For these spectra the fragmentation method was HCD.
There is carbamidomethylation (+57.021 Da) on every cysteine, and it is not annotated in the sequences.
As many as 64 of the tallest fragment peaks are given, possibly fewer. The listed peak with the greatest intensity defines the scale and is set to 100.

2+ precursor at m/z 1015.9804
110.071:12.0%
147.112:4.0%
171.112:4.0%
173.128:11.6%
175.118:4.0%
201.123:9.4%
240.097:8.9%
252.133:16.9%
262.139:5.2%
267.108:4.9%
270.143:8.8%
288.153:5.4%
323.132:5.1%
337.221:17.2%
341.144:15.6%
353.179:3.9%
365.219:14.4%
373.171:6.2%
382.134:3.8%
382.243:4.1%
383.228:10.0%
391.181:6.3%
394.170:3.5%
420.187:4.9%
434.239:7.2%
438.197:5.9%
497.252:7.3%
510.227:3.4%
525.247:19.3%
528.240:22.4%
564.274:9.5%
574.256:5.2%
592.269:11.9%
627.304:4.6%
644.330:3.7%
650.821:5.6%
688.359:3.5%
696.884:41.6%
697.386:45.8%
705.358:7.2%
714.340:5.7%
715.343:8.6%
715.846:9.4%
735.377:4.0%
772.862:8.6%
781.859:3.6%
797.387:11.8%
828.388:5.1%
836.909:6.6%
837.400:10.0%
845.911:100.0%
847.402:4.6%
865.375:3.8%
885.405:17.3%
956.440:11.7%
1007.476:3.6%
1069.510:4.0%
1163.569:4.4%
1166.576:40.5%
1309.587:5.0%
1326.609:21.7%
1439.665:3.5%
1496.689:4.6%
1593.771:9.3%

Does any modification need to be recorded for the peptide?
Yes, specifically cyclisation to pyroglutamate on the N-terminus.

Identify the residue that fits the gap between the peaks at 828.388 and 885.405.
Between the peaks lies a gap of 57.017, matching glycine (G), for which the residue mass is 57.021.

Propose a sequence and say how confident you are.
(-17.03)-QQTPPGLCPLAGNSVHEDK
Conf.: 0.99
Competing matches: none close

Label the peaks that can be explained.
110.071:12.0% [immonium H]
147.112:4.0% [y1]
171.112:4.0% [int GL]
173.128:11.6% [unassigned]
175.118:4.0% [unassigned]
201.123:9.4% [unassigned]
240.097:8.9% [b2]
252.133:16.9% [int PPG]
262.139:5.2% [y2]
267.108:4.9% [int HE]
270.143:8.8% [unassigned]
288.153:5.4% [unassigned]
323.132:5.1% [b3-H2O]
337.221:17.2% [unassigned]
341.144:15.6% [b3]
353.179:3.9% [int TPPG]
365.219:14.4% [int PPGL]
373.171:6.2% [y3-H2O]
382.134:3.8% [int HED]
382.243:4.1% [unassigned]
383.228:10.0% [unassigned]
391.181:6.3% [y3]
394.170:3.5% [unassigned]
420.187:4.9% [b4-H2O]
434.239:7.2% [unassigned]
438.197:5.9% [b4]
497.252:7.3% [unassigned]
510.227:3.4% [y4-H2O]
525.247:19.3% [int PPGLC]
528.240:22.4% [y4]
564.274:9.5% [a6]
574.256:5.2% [b6-H2O]
592.269:11.9% [b6]
627.304:4.6% [y5]
644.330:3.7% [unassigned]
650.821:5.6% [unassigned]
688.359:3.5% [unassigned]
696.884:41.6% [unassigned]
697.386:45.8% [unassigned]
705.358:7.2% [b7]
714.340:5.7% [y6]
715.343:8.6% [unassigned]
715.846:9.4% [unassigned]
735.377:4.0% [unassigned]
772.862:8.6% [unassigned]
781.859:3.6% [unassigned]
797.387:11.8% [y15^2]
828.388:5.1% [y7]
836.909:6.6% [y16-H2O^2]
837.400:10.0% [y16-NH3^2]
845.911:100.0% [y16^2]
847.402:4.6% [unassigned]
865.375:3.8% [b8]
885.405:17.3% [y8]
956.440:11.7% [y9]
1007.476:3.6% [precursor-NH3^2]
1069.510:4.0% [unassigned]
1163.569:4.4% [unassigned]
1166.576:40.5% [y11]
1309.587:5.0% [y12-NH3]
1326.609:21.7% [y12]
1439.665:3.5% [unassigned]
1496.689:4.6% [unassigned]
1593.771:9.3% [y15]

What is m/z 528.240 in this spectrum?
m/z 528.240: y4, the last 4 residues (HEDK), charge 1+.

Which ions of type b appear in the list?
b2, b3, b4, b6, b7 and b8.

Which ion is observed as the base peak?
The signal at m/z 845.911 is annotated y16^2: the last 16 residues (PPGLCPLAGNSVHEDK), charge 2+.

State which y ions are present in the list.
y1, y2, y3, y4, y5, y6, y7, y8, y9, y11, y12, y15 and y16.